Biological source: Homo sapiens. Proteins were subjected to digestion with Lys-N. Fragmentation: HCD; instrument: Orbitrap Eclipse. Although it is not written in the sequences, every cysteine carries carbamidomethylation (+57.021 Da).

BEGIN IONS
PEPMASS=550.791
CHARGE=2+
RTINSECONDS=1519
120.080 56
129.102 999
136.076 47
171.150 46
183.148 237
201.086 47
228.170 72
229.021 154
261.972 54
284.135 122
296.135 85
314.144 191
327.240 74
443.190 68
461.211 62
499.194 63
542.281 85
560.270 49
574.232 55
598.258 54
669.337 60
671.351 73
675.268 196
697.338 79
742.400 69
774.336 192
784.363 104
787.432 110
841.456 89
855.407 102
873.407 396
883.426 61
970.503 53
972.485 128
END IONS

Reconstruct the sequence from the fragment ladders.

For the precursor at m/z 550.791 in charge state 2+, the neutral mass is 1099.567 Da.

Series: y; read from: C-terminus; start: water plus a proton (19.018):
y ion 314.144: +295.126 = a gap (residues unknown)
y ion 443.190: +129.046 = E
y ion 574.232: +131.042 = M
y ion 675.268: +101.036 = T
y ion 774.336: +99.068 = V
y ion 873.407: +99.071 = V
y ion 972.485: +99.078 = V
The whole peptide (MH+) lies 128.09 above the last y ion, matching K

In the b series, reading runs from the N-terminus and begins at a proton (1.007):
b2 228.170: +227.163 = perhaps K + V (order unknown)
b3 327.240: +99.070 = V
b ion 787.432: +460.192 = a gap (residues unknown)
Difference between MH+ less water and the last b ion: 295.13 = a gap (residues unknown)

These steps get as far as KVVVTME[gap 295.126], leaving the gaps open.

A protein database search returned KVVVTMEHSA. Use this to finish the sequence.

295.126: HSA, 295.128 by calculation
Calculated mass 1099.570 Da; observed 1099.567 Da.

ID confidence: 0.99
Ions assigned: 228.170: b2, 296.135: y3-18, 314.144: y3, 327.240: b3, 443.190: y4, 499.194: internal TMEH, 542.281: p-17^2+, 574.232: y5, 675.268: y6, 774.336: y7, 787.432: b7, 855.407: y8-18, 873.407: y8, 972.485: y9